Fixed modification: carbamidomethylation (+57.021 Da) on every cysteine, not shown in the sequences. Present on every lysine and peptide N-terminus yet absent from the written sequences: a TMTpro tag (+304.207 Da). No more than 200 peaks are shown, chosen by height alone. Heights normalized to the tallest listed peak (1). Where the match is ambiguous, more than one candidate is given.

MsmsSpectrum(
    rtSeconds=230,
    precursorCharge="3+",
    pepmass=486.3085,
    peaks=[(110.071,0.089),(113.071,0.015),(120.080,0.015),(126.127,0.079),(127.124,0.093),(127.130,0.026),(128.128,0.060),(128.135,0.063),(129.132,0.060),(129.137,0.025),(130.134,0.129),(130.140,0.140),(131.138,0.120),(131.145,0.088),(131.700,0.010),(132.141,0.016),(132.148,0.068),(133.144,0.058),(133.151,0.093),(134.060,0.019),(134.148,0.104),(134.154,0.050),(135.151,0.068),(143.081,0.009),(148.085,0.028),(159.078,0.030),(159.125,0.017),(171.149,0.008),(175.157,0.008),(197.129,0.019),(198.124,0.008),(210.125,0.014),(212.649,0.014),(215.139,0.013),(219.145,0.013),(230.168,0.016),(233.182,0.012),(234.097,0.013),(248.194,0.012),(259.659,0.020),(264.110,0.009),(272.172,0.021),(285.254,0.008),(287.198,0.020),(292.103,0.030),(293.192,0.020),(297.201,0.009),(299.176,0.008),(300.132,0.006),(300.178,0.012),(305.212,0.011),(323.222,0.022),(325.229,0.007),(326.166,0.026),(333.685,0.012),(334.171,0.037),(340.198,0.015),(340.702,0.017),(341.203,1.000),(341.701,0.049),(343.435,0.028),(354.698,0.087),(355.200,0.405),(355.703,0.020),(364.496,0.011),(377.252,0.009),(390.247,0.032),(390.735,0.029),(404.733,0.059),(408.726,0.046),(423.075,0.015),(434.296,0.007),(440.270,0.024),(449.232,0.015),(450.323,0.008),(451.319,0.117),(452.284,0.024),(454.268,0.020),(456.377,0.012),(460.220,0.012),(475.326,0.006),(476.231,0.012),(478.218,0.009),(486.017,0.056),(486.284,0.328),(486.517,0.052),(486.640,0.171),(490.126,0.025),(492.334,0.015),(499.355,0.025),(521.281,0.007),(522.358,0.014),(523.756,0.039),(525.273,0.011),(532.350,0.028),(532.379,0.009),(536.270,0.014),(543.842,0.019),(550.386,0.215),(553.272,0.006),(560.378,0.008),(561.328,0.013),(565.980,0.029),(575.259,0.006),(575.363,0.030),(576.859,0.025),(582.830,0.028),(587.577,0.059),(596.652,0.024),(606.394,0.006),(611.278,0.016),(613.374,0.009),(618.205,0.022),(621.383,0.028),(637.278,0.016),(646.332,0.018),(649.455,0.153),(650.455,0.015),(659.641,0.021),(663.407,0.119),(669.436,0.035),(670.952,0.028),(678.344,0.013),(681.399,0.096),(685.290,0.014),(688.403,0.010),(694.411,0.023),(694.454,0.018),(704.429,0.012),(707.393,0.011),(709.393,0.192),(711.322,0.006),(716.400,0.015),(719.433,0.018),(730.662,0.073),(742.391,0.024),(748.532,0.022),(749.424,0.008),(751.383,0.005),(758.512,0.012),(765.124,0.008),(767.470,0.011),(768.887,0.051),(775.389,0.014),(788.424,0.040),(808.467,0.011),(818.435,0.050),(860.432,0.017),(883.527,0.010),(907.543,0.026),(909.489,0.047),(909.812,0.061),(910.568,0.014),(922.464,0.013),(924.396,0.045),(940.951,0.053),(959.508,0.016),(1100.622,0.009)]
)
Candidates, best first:
1. LN(-17.03)GHVVVK - less likely, 25%
2. something else - more likely than not, 75%
Measured neutral mass: 1455.904 Da
Labelled peaks:
451.32 → y1
550.39 → y2
649.46 → y3
325.23 → y3++
709.39 → b4
355.20 → b4++
808.47 → b5
404.73 → b5++
454.27 → b6++
434.30 → y1-NH3
532.38 → y2-H2O
681.40 → a4
292.10 → N(-17.03)GH internal
110.07 → H immonium
305.21 → intact tag
126.13 → reporter ion
127.12 → reporter ion
127.13 → reporter ion
128.13 → reporter ion
128.14 → reporter ion
129.13 → reporter ion
129.14 → reporter ion
130.13 → reporter ion
130.14 → reporter ion
131.14 → reporter ion
131.15 → reporter ion
132.14 → reporter ion
132.15 → reporter ion
133.14 → reporter ion
133.15 → reporter ion
134.15 → reporter ion
134.15 → reporter ion
135.15 → reporter ion
355.70 → b4++ 13C
650.46 → y3 13C

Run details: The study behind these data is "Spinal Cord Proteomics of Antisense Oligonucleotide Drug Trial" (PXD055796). The sample was obtained from Homo sapiens. Sample details: run type: fraction series; material: spinal cord tissue; extract: high-pH reversed-phase peptide fraction; fraction: 24. The digest was prepared with trypsin. Acquisition details: instrument Orbitrap Astral, fragmentation HCD.